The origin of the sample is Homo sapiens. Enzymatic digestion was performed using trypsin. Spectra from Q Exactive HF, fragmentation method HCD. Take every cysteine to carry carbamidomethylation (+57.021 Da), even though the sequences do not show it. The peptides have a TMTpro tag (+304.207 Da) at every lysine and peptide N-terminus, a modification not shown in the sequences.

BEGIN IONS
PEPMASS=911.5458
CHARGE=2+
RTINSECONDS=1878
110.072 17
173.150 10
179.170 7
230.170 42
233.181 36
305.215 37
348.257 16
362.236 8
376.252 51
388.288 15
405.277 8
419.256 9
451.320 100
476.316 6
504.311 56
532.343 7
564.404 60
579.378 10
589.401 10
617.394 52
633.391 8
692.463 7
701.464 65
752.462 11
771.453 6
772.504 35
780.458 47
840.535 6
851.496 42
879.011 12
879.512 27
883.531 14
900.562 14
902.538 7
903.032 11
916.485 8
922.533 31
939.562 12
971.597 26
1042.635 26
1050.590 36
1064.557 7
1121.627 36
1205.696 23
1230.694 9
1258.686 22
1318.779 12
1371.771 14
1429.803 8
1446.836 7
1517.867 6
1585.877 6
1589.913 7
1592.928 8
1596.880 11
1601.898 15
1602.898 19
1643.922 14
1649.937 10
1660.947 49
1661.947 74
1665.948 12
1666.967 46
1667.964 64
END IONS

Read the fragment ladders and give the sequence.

The precursor, m/z 911.5458 with charge state 2+, has neutral mass 1821.077 Da.

y series from the C-terminal end, starting value H2O + H+ (19.018):
y1 451.320: +432.302 = K(+304.21)
y2 564.404: +113.084 = L/I
y3 701.464: +137.060 = H
y4 772.504: +71.040 = A
y5 900.562: +128.058 = Q
y6 971.597: +71.035 = A
y7 1042.635: +71.038 = A
y8 1205.696: +163.061 = Y
y9 1318.779: +113.083 = L/I
y10 1446.836: +128.057 = Q
Last y -> MH+ (whole peptide): 375.25 = A with the terminal +304.21

Beginning at a proton (1.007), read the b ions from the N-terminus:
b1 376.252: +375.245 = A with the terminal +304.21
b2 504.311: +128.059 = Q
b3 617.394: +113.083 = L/I
b4 780.458: +163.064 = Y
b5 851.496: +71.038 = A
b6 922.533: +71.037 = A
b7 1050.590: +128.057 = Q
b8 1121.627: +71.037 = A
b9 1258.686: +137.059 = H
b10 1371.771: +113.085 = L/I
From the end of the b ladder to the whole peptide (MH+, less water): 432.30 = K(+304.21)

Peptide match AQLYAAQAHLK; calc. mass 1821.076 Da. The masses do not tell L from I, so that choice is not read from the ladders.

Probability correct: 99%
Explained peaks: 110.072 (H immonium) | 305.215 (cleaved tag) | 348.257 (a1+) | 376.252 (b1+) | 451.320 (y1+) | 476.316 (a2+) | 504.311 (b2+) | 564.404 (y2+) | 589.401 (a3+) | 617.394 (b3+) | 701.464 (y3+) | 752.462 (a4+) | 772.504 (y4+) | 780.458 (b4+) | 851.496 (b5+) | 883.531 (y5-NH3+) | 900.562 (y5+) | 902.538 (parent-H2O++) | 903.032 (parent-NH3++) | 922.533 (b6+) | 971.597 (y6+) | 1042.635 (y7+) | 1050.590 (b7+) | 1121.627 (b8+) | 1205.696 (y8+) | 1230.694 (a9+) | 1258.686 (b9+) | 1318.779 (y9+) | 1371.771 (b10+) | 1429.803 (y10-NH3+) | 1446.836 (y10+)